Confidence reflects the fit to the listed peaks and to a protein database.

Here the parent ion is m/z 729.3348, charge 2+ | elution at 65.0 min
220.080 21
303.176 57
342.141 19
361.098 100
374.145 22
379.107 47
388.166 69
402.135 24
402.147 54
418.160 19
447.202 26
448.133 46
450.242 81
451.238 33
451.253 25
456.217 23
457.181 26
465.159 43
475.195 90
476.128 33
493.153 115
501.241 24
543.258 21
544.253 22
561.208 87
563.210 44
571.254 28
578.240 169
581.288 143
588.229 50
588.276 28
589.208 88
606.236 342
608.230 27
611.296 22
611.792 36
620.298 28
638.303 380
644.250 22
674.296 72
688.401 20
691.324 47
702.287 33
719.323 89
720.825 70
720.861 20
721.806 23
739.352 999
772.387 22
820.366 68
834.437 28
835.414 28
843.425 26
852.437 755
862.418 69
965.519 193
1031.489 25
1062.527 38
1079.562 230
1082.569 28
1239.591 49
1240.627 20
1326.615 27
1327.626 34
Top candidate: MSC[Carbamidomethyl]NLITGMFQR - secure
PTMs: carbamidomethylation on C3
Formula: C60H100N18O18S3
Calculated mass: 1456.6625 Da
Precursor error: -5.1 ppm
Share of listed intensity explained: 82%
Cleavages seen: 10 of 11
Order not fixed by the main ion series: Q11-R12
Peak annotations: 303.18 y2, 361.10 b3-H2O, 379.11 b3, 388.17 internal C[Carbamidomethyl]NL, 450.24 y3, 465.16 a4, 475.20 internal SC[Carbamidomethyl]NL, 476.13 b4-NH3, 493.15 b4, 578.24 a5, 581.29 y4, 588.23 b5-H2O, 589.21 b5-NH3, 606.24 b5, 611.30 y10-H2O²⁺, 611.79 y10-NH3²⁺, 620.30 y10²⁺, 638.30 y5, 691.32 a6, 702.29 b6-NH3, 719.32 b6, 720.83 precursor-NH3²⁺, 739.35 y6, 820.37 b7, 835.41 y7-NH3, 852.44 y7, 965.52 y8, 1062.53 y9-NH3, 1079.56 y9, 1239.59 y10, 1326.62 y11, 1327.63 y11+i

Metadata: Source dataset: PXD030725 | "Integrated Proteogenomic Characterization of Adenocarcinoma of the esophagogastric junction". Sample: Homo sapiens. Recorded for this sample: material: esophagogastric junction tissue. Proteins were subjected to digestion with trypsin. The instrument used was autoflex.